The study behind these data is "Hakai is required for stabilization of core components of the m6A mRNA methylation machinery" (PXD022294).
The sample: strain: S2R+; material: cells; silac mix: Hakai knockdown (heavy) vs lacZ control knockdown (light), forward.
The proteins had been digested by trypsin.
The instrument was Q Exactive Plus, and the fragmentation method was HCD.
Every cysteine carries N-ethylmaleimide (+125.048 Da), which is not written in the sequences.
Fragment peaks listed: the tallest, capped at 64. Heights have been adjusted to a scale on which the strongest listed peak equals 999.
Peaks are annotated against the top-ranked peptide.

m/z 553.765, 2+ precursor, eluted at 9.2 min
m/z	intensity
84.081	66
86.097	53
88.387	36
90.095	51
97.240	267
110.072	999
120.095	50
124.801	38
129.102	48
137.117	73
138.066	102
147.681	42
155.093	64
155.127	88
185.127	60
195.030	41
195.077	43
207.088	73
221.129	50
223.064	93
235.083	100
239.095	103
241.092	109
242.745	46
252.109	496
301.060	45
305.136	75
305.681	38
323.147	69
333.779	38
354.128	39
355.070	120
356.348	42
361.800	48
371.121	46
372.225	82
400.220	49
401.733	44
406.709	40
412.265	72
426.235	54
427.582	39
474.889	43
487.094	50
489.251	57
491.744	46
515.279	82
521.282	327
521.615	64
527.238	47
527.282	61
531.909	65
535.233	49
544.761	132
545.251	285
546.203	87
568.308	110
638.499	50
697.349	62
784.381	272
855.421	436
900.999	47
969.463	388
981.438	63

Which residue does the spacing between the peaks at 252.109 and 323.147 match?
Difference 71.038, in line with alanine (A) (residue mass 71.037).

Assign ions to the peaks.
185.127 [y1], 426.235 [y4], 568.308 [y6], 697.349 [y7], 784.381 [y8], 855.421 [y9], 969.463 [y10], 252.109 [b2], 323.147 [b3], 235.083 [b2-NH3], 305.136 [b3-H2O], 544.761 [prec-H2O^2], 545.251 [prec-NH3^2], 110.072 [imm H]

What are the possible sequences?
1. HNASEAASPGR(+10): 99%